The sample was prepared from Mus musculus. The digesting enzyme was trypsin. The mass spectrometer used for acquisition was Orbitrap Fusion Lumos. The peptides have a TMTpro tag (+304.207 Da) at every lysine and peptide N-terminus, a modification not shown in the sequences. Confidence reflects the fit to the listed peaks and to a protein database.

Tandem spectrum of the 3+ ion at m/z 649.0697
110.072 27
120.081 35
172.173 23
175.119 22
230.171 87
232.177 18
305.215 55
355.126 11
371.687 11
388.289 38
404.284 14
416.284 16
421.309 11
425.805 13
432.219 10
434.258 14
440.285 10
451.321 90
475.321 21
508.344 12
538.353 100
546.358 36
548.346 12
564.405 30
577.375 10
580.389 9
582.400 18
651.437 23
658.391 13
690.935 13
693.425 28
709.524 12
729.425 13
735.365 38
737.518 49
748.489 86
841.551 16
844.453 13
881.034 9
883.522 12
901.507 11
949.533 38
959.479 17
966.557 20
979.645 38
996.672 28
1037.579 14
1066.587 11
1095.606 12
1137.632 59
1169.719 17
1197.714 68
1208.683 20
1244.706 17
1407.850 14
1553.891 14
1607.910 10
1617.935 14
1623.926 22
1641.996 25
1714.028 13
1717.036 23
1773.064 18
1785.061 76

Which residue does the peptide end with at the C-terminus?
Lysine, symbol K.

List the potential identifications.
KLEW[+31.9898]PLSK
Confidence: very likely, 90%

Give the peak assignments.
y1 451.321; y2 538.353; y3 651.437; y4 748.489; y5 966.557; y6 1095.606; y7 1208.683; b1 737.518; b2++ 425.805; b3 979.645; b4 1197.714; b6 1407.850; y5-NH3 949.533; a1 709.524; a4 1169.719; intact tag 305.215

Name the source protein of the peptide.
Glyoxalase domain-containing protein 4 (Glod4, Q9CPV4), residues 102 to 109.

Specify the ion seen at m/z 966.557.
The ion y5 accounts for m/z 966.557: the last 5 residues (WPLSK), charge 1+.